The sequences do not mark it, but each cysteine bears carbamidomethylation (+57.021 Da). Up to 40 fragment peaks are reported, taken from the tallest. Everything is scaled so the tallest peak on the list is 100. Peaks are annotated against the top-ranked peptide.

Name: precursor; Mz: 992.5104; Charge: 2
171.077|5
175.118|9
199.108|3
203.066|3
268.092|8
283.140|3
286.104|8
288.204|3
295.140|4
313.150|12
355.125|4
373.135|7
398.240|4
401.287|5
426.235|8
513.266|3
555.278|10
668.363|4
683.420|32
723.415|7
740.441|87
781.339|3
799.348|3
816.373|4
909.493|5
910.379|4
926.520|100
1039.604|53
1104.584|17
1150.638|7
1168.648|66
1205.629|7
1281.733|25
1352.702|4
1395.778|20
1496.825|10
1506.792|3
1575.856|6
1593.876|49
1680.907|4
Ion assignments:
mz,ion
175.118,y1
288.204,y2
401.287,y3
683.420,y6
740.441,y7
926.520,y8
1039.604,y9
1168.648,y10
1281.733,y11
1395.778,y12
1496.825,y13
1593.876,y14
1680.907,y15
203.066,b2
816.373,b8
723.415,y7-NH3
909.493,y8-NH3
1150.638,y10-H2O
1575.856,y14-H2O
286.104,b3-H2O
373.135,b4-H2O
799.348,b8-NH3
199.108,int PT
283.140,int PGQ
295.140,int PTN-H2O
313.150,int PTN
426.235,int PTNL
555.278,int PTNLE
668.363,int PTNLEI
Proposed sequence: DSTSPTNLEIWGPGQLLR
ID confidence: 99%
Chemical formula: C87H138N24O29; Monoisotopic mass: 1983.0062 Da; Precursor error: +0.0 ppm; Explained intensity: 90%; Cleavages seen: 14 of 17; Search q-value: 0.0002; Measured neutral mass: 1983.006 Da

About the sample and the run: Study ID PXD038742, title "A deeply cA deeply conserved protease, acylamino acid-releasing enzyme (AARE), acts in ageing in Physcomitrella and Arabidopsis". Protonema extracts; anti-GFP (GFP-Trap) immunoprecipitation of Citrine-tagged AARE; SDS-PAGE band excision or on-bead trypsin digestion, C18 StageTips; nanoLC-MS/MS on Orbitrap Q Exactive Plus; Mascot and MaxQuant label-free quantification. The sample: organism: Physcomitrella patens. Digest: trypsin.